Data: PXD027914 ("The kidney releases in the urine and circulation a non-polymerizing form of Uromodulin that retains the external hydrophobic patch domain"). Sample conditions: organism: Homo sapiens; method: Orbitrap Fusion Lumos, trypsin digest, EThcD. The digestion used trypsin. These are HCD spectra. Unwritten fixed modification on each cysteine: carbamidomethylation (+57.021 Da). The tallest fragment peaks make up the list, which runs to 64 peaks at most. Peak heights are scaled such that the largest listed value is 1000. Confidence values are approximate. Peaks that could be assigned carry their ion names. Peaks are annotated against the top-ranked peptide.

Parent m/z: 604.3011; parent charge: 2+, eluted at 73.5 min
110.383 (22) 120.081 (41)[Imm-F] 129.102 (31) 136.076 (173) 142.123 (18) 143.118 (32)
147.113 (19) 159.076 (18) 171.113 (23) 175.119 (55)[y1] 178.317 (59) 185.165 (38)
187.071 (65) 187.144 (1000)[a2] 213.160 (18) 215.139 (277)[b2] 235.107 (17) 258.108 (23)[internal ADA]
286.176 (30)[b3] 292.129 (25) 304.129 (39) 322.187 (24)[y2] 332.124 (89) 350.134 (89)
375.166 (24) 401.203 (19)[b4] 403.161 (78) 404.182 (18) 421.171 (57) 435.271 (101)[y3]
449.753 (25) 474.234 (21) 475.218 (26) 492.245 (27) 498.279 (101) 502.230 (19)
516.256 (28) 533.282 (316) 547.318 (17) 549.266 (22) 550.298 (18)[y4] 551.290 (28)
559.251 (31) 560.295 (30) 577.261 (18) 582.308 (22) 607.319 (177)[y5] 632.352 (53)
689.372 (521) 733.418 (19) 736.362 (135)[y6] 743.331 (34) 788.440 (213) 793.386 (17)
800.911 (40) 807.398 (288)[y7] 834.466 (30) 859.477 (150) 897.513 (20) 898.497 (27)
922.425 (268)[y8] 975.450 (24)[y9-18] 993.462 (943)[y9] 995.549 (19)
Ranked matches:
#1 TIADAEGDIFR: very high
Modifications: none | Molecular formula: C52H82N14O19 | Theoretical neutral mass: 1206.5881 Da | Mass error: -0.3 ppm | Explained intensity: 55% | Bonds covered: 9 of 10
Likely co-fragmented peptide: EGYAVGVPFGGR (2+), giving 187.071 b2 | 350.134 b3 | 421.171 b4 | 533.282 y5 | 577.261 b6 | 632.352 y6 | 689.372 y7 | 788.440 y8 | 859.477 y9